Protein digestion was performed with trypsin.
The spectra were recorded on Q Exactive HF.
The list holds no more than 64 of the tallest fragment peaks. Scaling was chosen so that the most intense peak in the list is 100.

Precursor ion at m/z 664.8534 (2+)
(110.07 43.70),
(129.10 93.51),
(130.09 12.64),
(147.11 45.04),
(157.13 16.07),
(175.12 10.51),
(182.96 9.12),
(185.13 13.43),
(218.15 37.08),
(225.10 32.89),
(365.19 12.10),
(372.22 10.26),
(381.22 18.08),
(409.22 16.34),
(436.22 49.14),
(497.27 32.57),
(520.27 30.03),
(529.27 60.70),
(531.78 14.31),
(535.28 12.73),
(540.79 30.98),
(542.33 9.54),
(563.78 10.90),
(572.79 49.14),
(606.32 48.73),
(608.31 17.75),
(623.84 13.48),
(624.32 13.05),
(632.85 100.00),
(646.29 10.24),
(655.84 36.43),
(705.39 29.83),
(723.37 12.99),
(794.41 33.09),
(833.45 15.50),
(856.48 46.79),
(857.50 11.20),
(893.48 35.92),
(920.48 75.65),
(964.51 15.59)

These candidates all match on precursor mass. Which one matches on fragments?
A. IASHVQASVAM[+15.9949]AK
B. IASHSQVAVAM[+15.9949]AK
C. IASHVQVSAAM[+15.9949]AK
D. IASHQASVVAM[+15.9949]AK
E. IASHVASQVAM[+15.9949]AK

B; IASHSQVAVAM[+15.9949]AK.

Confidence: very strong, 99%
What each peak is: 110.07 [immonium H] | 129.10 [y1-H2O] | 130.09 [y1-NH3] | 147.11 [y1] | 157.13 [a2] | 185.13 [b2] | 218.15 [y2] | 225.10 [internal SH] | 365.19 [y3] | 372.22 [y4-CH4SO] | 381.22 [a4] | 409.22 [b4] | 436.22 [y4] | 497.27 [y10-CH4SO 2+] | 520.27 [y10-H2O 2+] | 529.27 [y10 2+] | 535.28 [y5] | 540.79 [y11-CH4SO 2+] | 542.33 [y6-CH4SO] | 563.78 [y11-H2O 2+] | 572.79 [y11 2+] | 606.32 [y6] | 608.31 [y12 2+] | 632.85 [prec-CH4SO 2+] | 655.84 [prec-H2O 2+] | 705.39 [y7] | 723.37 [b7] | 794.41 [b8] | 833.45 [y8] | 856.48 [y9-CH4SO] | 893.48 [b9] | 920.48 [y9] | 964.51 [b10]